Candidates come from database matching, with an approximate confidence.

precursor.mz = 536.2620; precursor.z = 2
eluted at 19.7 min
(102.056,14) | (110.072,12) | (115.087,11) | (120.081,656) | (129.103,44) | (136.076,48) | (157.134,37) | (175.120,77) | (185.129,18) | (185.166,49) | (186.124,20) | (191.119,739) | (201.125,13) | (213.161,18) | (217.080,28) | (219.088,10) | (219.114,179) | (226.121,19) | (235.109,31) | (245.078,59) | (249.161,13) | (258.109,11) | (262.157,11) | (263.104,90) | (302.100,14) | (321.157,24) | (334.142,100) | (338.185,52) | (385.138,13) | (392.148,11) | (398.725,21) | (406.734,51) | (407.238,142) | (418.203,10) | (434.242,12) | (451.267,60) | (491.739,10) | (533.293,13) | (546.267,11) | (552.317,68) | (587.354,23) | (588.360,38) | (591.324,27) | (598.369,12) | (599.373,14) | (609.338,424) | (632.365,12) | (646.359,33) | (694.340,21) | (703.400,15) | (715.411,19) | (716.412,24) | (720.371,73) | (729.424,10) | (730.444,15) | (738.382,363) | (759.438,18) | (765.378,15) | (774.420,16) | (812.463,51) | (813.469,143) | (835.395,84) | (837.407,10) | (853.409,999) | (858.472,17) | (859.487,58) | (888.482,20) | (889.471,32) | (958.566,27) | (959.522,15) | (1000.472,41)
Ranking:
- AFDEGTLYR: 0.99
Modifications: none
Monoisotopic mass: 1070.5033 Da
Explained intensity: 78%
Source protein: Glutamyl-tRNA(Gln) amidotransferase subunit A (gatA, A0A8S0Y3T6)
Position in protein: 459-467
Neutral mass: 1070.509 Da
Order not shown by the fragments: none
Peak assignments: imm. E at 102.056, imm. F at 120.081, imm. Y at 136.076, y1 at 175.120, a2 at 191.119, b2 at 219.114, int(FD-CO) at 235.109, int(DE) at 245.078, int(FD) at 263.104, int(DEG) at 302.100, y2-NH3 at 321.157, b3 at 334.142, y2 at 338.185, int(FDE) at 392.148, y7-H2O++ at 418.203, y3-NH3 at 434.242, y3 at 451.267, y8-H2O++ at 491.739, y4 at 552.317, y5-H2O at 591.324, y5 at 609.338, y6-H2O at 720.371, y6 at 738.382, y7-H2O at 835.395, y7 at 853.409, y8 at 1000.472
Probably co-isolated: IAELGAEITR (2+, m/z 536.81): b2 at 185.129, y6 at 646.359, y7 at 759.438, y8 at 888.482, y9 at 959.522

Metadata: The sample was prepared from Acididesulfobacillus acetoxydans. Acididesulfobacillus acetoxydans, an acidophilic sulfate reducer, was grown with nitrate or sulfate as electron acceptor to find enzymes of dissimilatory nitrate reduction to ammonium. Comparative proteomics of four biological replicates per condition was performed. Experimental condition: strain: DSM 29876; material: cells; medium: anoxic basal medium with glycerol and yeast extract; time: mid-exponential phase; treatment: nitrate as electron acceptor (20 mM nitrate). The protein sample was treated with trypsin for digestion. Instrument: Orbitrap Exploris 480; fragmentation: HCD.